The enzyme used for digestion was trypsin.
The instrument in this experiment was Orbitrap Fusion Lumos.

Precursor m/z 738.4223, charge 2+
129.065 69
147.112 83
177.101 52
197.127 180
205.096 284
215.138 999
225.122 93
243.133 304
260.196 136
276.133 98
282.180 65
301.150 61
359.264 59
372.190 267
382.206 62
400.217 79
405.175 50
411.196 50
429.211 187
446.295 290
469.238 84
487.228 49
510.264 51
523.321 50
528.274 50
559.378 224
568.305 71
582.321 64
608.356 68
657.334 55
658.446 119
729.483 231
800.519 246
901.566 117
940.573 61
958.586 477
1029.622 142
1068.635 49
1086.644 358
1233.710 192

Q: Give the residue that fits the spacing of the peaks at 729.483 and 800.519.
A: The gap equals 71.036 and corresponds to alanine (A), which has a residue mass of 71.037.

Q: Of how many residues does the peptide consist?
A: 15 amino acid residues.

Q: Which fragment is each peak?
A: [(129.065, "internal-GA"), (147.112, "y1"), (177.101, "internal-FG-CO"), (205.096, "internal-FG"), (215.138, "a2"), (225.122, "b2-H2O"), (243.133, "b2"), (260.196, "y2"), (276.133, "internal-FGA"), (301.150, "internal-AGTA"), (359.264, "y3"), (372.190, "b3-H2O"), (429.211, "b4-H2O"), (446.295, "y4"), (559.378, "y5"), (608.356, "y13-H2O^2"), (658.446, "y6"), (729.483, "y7"), (800.519, "y8"), (901.566, "y9"), (940.573, "y10-H2O"), (958.586, "y10"), (1029.622, "y11"), (1068.635, "y12-H2O"), (1086.644, "y12"), (1233.710, "y13")]

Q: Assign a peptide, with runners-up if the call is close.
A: EIFGAGTAAVISVIK, probability 99%

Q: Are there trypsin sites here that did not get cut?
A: Missed sites: 0.